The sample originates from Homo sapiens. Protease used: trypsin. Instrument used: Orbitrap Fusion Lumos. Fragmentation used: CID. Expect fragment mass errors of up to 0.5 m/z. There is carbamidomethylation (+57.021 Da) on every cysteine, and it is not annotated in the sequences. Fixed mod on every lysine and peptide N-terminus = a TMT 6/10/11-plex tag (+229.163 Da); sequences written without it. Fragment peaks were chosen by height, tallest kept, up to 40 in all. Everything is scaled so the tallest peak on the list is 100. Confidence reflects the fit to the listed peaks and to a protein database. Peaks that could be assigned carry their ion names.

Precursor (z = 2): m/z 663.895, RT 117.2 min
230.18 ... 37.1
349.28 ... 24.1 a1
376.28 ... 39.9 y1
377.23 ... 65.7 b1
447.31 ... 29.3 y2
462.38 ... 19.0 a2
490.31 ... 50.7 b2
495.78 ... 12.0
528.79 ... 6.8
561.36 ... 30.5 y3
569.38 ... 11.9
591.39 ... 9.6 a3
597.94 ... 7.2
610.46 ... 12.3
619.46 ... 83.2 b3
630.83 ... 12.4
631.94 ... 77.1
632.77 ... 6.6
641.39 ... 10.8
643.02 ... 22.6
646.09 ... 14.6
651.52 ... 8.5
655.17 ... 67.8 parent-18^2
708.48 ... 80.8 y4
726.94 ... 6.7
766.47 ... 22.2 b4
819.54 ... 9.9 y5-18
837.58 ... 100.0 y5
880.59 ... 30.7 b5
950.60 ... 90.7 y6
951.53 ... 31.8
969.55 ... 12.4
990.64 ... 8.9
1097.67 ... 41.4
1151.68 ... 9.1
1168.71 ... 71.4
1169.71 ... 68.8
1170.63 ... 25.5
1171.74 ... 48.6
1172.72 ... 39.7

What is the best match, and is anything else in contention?
FIEFNAK
Match probability: 0.99

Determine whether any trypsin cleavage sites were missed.
None present.

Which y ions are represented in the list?
y1, y2, y3, y4, y5 and y6.